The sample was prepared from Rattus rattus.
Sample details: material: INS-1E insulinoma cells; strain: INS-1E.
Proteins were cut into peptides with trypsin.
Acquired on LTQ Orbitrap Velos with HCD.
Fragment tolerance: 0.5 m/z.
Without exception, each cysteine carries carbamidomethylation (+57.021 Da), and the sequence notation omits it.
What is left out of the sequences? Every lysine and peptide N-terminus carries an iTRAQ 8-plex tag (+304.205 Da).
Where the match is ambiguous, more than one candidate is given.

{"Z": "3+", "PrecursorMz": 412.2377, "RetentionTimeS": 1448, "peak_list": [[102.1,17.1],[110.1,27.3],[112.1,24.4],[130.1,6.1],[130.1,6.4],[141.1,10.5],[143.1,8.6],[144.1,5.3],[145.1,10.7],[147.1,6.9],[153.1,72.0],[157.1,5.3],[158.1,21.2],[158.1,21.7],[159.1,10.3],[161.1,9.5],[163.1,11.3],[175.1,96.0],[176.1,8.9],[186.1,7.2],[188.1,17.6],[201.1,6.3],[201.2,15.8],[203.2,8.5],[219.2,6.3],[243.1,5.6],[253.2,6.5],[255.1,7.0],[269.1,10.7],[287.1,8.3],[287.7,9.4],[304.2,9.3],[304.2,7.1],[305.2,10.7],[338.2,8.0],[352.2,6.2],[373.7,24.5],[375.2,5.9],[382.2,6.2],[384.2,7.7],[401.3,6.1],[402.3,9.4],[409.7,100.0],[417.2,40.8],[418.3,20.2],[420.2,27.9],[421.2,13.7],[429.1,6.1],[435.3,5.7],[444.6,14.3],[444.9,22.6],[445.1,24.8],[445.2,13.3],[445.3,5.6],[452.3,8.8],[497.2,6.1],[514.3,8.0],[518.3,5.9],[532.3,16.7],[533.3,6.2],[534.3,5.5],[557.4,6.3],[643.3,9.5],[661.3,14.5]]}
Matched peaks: y1 +R = 175.1 | y2 +E = 304.2 | y3 +L = 417.2 | y4 +D = 532.3 | y5 +E = 661.3 | b2 2+ +LR = 287.7 | b3 2+ +E = 352.2 | y1-H2O = 157.1 | y1-NH3 = 158.1 | y2-NH3 = 287.1 | y4-H2O = 514.3 | b2-NH3 = 557.4 | y4 isotope = 533.3
Peptide: LREDLER
Estimated probability: 90%
Modifications: only the fixed ones; Formula: C45[13C]7H91N16[15N]O17; Theoretical neutral mass: 1233.6984 Da; Backbone bonds with an ion: 5 of 6; Residues the ladder does not order: L1-R2